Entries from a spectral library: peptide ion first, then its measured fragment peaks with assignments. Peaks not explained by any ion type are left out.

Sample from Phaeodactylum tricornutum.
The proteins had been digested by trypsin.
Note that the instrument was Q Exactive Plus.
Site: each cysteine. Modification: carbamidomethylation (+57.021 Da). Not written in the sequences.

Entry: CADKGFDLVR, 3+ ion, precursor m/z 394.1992
  84.081[36%] = imm(K-NH3)
  86.097[100%] = imm(L/I)
  88.040[5%] = imm(D)
  112.087[3%] = imm(R-NH3)
  120.081[72%] = imm(F)
  133.043[17%] = a1
  158.092[5%] = y1-NH3
  175.119[34%] = y1
  204.080[12%] = a2
  232.075[3%] = b2
  244.129[4%] = int(DK)
  257.161[4%] = y2-NH3
  274.187[19%] = y2
  387.271[22%] = y3
  417.746[5%] = y7²⁺
  475.257[3%] = y8²⁺
  502.298[20%] = y4
  515.189[7%] = b5-NH3
  649.362[6%] = y5
  706.386[25%] = y6
Probability: 0.99

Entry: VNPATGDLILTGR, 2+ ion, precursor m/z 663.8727
  175.119[45%] = y1
  186.123[27%] = a2
  197.092[19%] = b2-NH3
  214.118[55%] = b2
  232.140[13%] = y2
  270.144[21%] = int(PAT)
  286.137[9%] = int(GDL)
  311.172[11%] = b3
  333.187[21%] = y3
  442.193[12%] = int(PATGD)
  446.271[31%] = y4
  548.310[39%] = y11-H2O²⁺
  555.274[9%] = int(PATGDL)
  557.315[36%] = y11²⁺
  559.355[29%] = y5
  672.439[44%] = y6
  787.469[19%] = y7
  844.487[52%] = y8
  945.534[100%] = y9
  1016.571[46%] = y10
  1113.624[71%] = y11
Probability: 0.99

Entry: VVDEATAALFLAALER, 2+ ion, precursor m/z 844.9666
  120.080[49%] = imm(F)
  155.081[9%] = int(AT-H2O)
  171.148[75%] = a2
  173.091[9%] = int(AT)
  175.118[54%] = y1
  199.143[31%] = b2
  201.086[8%] = int(EA)
  215.101[13%] = int(VD)
  217.080[8%] = int(DE-CO)
  226.117[8%] = int(ATA-H2O)
  244.127[9%] = int(ATA)
  245.075[43%] = int(DE)
  256.164[10%] = int(AAL)
  304.160[10%] = y2
  314.169[35%] = b3
  315.167[9%] = int(ATAA)
  316.112[43%] = int(DEA)
  344.143[14%] = int(VDE)
  415.177[24%] = int(VDEA)
  417.241[11%] = y3
  443.211[13%] = b4
  488.280[25%] = y4
  514.247[12%] = b5
  559.316[33%] = y5
  597.283[13%] = b6-H2O
  668.314[6%] = b7-H2O
  672.406[34%] = y6
  819.470[79%] = y7
  932.551[68%] = y8
  1003.588[99%] = y9
  1074.626[68%] = y10
  1175.670[100%] = y11
  1246.708[48%] = y12
  1375.753[16%] = y13
  1490.774[53%] = y14
Probability: 0.99

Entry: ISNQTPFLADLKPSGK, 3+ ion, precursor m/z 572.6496
  120.081[44%] = imm(F)
  129.102[99%] = y1-H2O
  130.086[11%] = y1-NH3
  147.112[19%] = y1
  173.128[35%] = a2
  201.123[31%] = b2
  204.134[12%] = y2
  291.166[10%] = y3
  300.154[11%] = int(LAD)
  330.139[10%] = int(SNQ)
  344.155[8%] = int(NQT)
  346.175[8%] = int(TPF)
  358.211[15%] = int(PFL)
  370.208[9%] = y4-H2O
  388.218[100%] = y4
  431.187[10%] = int(SNQT)
  516.315[21%] = y5
  538.311[9%] = y10²⁺
  544.273[23%] = b5
  586.836[30%] = y11²⁺
  629.398[22%] = y6
  637.363[10%] = y12²⁺
  657.361[10%] = int(PFLADL)
  744.423[22%] = y7
  815.460[51%] = y8
  928.547[29%] = y9
  1075.616[12%] = y10
  1172.664[45%] = y11
Probability: 0.99